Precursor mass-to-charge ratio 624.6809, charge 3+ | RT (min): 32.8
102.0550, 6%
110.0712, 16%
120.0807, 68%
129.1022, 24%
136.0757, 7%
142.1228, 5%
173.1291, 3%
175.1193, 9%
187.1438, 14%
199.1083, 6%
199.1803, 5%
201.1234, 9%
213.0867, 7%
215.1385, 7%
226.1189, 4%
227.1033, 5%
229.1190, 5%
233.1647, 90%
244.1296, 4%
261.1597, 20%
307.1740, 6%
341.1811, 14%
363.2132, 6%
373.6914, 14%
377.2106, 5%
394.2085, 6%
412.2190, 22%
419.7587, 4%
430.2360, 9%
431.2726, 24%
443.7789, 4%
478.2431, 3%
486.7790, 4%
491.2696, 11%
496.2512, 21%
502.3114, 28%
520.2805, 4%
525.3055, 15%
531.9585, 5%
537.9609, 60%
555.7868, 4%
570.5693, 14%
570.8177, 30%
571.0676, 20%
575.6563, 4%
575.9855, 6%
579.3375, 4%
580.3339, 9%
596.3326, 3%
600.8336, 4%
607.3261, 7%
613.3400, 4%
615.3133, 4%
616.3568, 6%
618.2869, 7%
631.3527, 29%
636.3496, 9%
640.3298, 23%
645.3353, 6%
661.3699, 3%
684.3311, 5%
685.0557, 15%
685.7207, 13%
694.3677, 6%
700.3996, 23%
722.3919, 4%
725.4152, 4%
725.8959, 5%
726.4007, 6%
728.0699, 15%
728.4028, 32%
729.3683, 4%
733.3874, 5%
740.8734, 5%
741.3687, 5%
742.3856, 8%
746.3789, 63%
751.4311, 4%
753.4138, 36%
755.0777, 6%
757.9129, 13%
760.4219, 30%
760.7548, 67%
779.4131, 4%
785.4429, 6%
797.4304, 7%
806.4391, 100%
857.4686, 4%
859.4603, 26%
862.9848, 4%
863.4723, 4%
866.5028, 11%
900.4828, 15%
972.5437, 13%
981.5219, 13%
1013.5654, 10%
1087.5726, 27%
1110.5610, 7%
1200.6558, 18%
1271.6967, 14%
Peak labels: y4 at 431.2726 | y5 at 502.3114 | y6 at 631.3527 | y7 at 746.3789 | y7++ at 373.6914 | y8 at 859.4603 | y8++ at 430.2360 | y9 at 972.5437 | y9++ at 486.7790 | y10 at 1087.5726 | y11 at 1200.6558 | y11++ at 600.8336 | y12 at 1271.6967 | y12++ at 636.3496 | y13++ at 700.3996 | y14++ at 757.9129 | y15++ at 806.4391 | y15+++ at 537.9609 | y16++ at 862.9848 | y16+++ at 575.6563 | b2 at 261.1597 | b8 at 900.4828 | b9 at 1013.5654 | y1-H2O at 129.1022 | y6-H2O at 613.3400 | y6-H2O++ at 307.1740 | y15-H2O++ at 797.4304 | a2 at 233.1647 | ID-CO internal at 201.1234 | PD internal at 213.0867 | ID internal at 229.1190 | DK internal at 244.1296 | PDK internal at 341.1811 | PDKA internal at 412.2190 | PDKAI internal at 525.3055 | PDKAID internal at 640.3298 | imm E at 102.0550 | imm F at 120.0807 | y16+++ 13C at 575.9855
Candidates, best first:
1) FLPDKAIDILDEAGARK [0.99]
Modified residues: none; Molecular formula: C84H138N22O26; Theoretical neutral mass: 1871.0153 Da; Measured neutral mass: 1871.021 Da; Stretches of unproven order: G14-K17

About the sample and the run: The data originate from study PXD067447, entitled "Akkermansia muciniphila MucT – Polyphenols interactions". Sample organism: Akkermansia muciniphila ATCC BAA-835. Sample conditions: strain: MucT (ATCC BAA-835); material: cells; medium: basal medium; treatment: vehicle control; time: 21 h. Proteolysis was carried out with trypsin. Fragmentation: HCD; instrument: Orbitrap Exploris 480.